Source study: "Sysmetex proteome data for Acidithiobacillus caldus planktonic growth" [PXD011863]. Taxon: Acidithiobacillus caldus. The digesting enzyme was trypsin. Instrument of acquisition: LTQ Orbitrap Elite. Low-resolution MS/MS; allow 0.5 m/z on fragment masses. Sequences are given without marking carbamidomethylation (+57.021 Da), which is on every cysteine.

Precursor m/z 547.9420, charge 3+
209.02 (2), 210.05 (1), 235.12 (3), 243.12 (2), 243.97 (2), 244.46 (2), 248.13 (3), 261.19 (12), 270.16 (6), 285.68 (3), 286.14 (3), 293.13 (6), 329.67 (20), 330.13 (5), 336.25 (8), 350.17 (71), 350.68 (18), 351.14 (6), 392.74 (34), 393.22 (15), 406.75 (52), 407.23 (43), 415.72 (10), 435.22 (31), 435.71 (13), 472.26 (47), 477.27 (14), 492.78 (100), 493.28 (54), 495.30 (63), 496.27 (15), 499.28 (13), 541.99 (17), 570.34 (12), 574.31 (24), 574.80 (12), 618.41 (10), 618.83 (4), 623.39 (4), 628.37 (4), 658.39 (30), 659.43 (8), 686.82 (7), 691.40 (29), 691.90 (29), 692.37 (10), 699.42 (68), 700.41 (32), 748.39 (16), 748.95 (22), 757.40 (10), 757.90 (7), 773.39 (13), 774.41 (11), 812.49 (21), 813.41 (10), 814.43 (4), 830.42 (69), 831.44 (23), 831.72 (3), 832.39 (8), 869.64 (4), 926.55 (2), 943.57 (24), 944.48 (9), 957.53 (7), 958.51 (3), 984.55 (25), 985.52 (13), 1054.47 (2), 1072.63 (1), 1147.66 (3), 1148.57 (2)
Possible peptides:
1. IRHYEIGDYPHNK 0.99
Protein match: Ferredoxin (BAE27_00960, A0A1E7YR69); Neutral mass: 1640.804 Da; Order not fixed by the main ion series: I1-R2, P10-H11
Fragment annotation: y4^2+ = 248.13; y2 = 261.19; b2 = 270.16; b4^2+ = 285.68; y5^2+ = 329.67; b5^2+ = 350.17; b6^2+ = 406.75; y7^2+ or b10^3+ = 415.72; b7^2+ = 435.22; y8^2+ = 472.26; y4-H2O = 477.27; b8^2+ = 492.78; y4 = 495.30; y4 M+1 = 496.27; parent-H2O^3+ = 541.99; b4 = 570.34; b9^2+ = 574.31; y10^2+ = 618.41; y5 = 658.39; y5 M+1 = 659.43; y11^2+ = 686.82; b11^2+ = 691.40; b5 = 699.42; b5 M+1 = 700.41; b12^2+ = 748.39; y6 = 773.39; b6 = 812.49; b6 M+1 = 813.41; y7 = 830.42; y7 M+1 = 831.44; b7 = 869.64; y8-NH3 = 926.55; y8 = 943.57; y8 M+1 = 944.48; b8 = 984.55; b8 M+1 = 985.52; y9 = 1072.63; b9 = 1147.66; b9 M+1 = 1148.57